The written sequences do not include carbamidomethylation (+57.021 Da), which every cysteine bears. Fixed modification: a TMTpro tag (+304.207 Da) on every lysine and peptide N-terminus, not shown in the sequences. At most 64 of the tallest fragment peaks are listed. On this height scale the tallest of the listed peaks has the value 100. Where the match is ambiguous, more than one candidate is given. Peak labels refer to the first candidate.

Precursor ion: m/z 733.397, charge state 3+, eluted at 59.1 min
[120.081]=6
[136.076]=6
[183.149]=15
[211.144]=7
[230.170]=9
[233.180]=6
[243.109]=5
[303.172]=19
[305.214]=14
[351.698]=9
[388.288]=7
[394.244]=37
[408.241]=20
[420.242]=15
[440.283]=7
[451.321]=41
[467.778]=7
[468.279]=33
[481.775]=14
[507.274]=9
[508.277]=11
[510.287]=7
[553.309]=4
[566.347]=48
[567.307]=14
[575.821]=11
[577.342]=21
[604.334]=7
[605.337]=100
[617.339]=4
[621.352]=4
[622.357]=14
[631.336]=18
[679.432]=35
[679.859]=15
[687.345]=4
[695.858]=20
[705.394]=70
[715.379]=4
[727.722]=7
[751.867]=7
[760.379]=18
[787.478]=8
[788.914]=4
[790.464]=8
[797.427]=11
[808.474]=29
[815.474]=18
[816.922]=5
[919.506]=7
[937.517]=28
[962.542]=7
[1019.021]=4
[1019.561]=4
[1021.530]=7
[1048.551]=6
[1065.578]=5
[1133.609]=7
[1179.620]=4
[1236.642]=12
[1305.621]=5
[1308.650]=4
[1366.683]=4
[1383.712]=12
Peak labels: 120.081 = imm. F, 136.076 = imm. Y, 183.149 = int(PL-CO), 211.144 = int(PL), 243.109 = int(NQ), 303.172 = b2(2+), 305.214 = whole tag, 351.698 = b3(2+), 408.241 = b4(2+), 440.283 = a1, 451.321 = y1, 468.279 = b1, 481.775 = b5(2+), 510.287 = b6(2+), 566.347 = y2, 567.307 = b7(2+), 577.342 = a2, 605.337 = b2, 631.336 = b8(2+), 679.432 = y3, 687.345 = b9-NH3(2+), 695.858 = b9(2+), 727.722 = prec-NH3(3+), 751.867 = b10-NH3(2+), 760.379 = b10(2+), 787.478 = a4, 788.914 = y11-NH3(2+), 790.464 = y4-H2O, 797.427 = y11(2+), 808.474 = y4, 815.474 = b4, 816.922 = b11(2+), 919.506 = y5-H2O, 937.517 = y5, 962.542 = b5, 1019.561 = b6, 1048.551 = y6-NH3, 1065.578 = y6, 1133.609 = b7, 1179.620 = y7, 1236.642 = y8, 1366.683 = y9-NH3, 1383.712 = y9
Peptide: YHPLFGNQEELDK (prob. 99%)
Calculated monoisotopic mass: 2197.1665 Da
Share of listed intensity explained: 72%
Backbone bonds with an ion: 12 of 12
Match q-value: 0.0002
Species: Mus musculus
Precursor neutral mass: 2197.169 Da
Order not fixed by the main ion series: none

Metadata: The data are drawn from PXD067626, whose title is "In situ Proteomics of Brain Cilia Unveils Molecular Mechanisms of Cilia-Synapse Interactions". Organism of origin: Mus musculus. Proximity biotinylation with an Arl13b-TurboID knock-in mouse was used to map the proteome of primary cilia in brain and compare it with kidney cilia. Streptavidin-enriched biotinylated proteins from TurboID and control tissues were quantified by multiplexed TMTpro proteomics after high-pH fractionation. Sample details: extract: streptavidin-enriched biotinylated proteins; fraction: fraction 6. Peptides were produced with trypsin as the protease. Fragmentation was done with HCD.